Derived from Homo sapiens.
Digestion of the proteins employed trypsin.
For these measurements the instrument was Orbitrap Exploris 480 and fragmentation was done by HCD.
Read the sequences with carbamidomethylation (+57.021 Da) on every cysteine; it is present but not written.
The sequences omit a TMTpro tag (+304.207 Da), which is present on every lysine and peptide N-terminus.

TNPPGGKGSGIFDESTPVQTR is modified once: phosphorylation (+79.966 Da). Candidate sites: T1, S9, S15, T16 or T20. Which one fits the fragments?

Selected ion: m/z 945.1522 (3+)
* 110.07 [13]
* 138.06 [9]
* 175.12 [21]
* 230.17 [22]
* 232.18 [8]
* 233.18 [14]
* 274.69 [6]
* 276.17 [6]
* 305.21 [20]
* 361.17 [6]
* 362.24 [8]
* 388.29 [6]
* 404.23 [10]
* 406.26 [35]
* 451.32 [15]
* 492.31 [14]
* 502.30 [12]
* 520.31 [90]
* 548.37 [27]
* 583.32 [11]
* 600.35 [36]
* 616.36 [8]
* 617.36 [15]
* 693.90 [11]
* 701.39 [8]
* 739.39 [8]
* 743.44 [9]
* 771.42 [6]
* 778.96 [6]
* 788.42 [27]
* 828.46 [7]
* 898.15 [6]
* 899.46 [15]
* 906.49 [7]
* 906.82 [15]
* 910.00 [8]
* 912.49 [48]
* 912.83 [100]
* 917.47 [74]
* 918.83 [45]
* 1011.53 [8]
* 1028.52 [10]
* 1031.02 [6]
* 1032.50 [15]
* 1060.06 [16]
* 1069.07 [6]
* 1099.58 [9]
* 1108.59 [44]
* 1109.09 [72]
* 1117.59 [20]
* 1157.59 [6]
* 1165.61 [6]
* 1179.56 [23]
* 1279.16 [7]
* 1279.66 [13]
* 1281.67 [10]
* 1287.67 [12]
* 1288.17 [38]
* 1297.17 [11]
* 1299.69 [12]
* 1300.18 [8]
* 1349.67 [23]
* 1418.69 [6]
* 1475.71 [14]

y_7 at 788.42, y_8 at 917.47 and y_10 at 1179.56: consistent with S9, not with S15. The ion evidence from y_7 at 788.42, y_8 at 917.47 and y_10 at 1179.56 matches a modified S9 and not a modification on T16. Putting the modification on S9 matches b_1 at 406.26, b_2 at 520.31 and b_3 at 617.36; putting it on T1 does not. Modified at S9: TNPPGGKGS(+79.97)GIFDESTPVQTR.

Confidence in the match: 99%
Marked peaks:
175.12 y_1
276.17 y_2
305.21 tag ion
404.23 y_3
406.26 b_1
492.31 a_2
502.30 b_2-18
520.31 b_2
583.32 y_5-17
600.35 y_5
617.36 b_3
693.90 b_9-98(2+)
701.39 y_6
778.96 b_11-98(2+)
788.42 y_7
828.46 b_6
899.46 y_8-18
910.00 b_13-98(2+)
912.49 p-98(3+)
912.83 p-98(3+) isotope
917.47 y_8
1011.53 y_17-98(2+)
1032.50 y_9
1060.06 y_18-98(2+)
1108.59 y_19-98(2+)
1109.09 y_19-98(2+) isotope
1165.61 y_20-98(2+)
1179.56 y_10
1349.67 y_12
1418.69 y_13-98
1475.71 y_14-98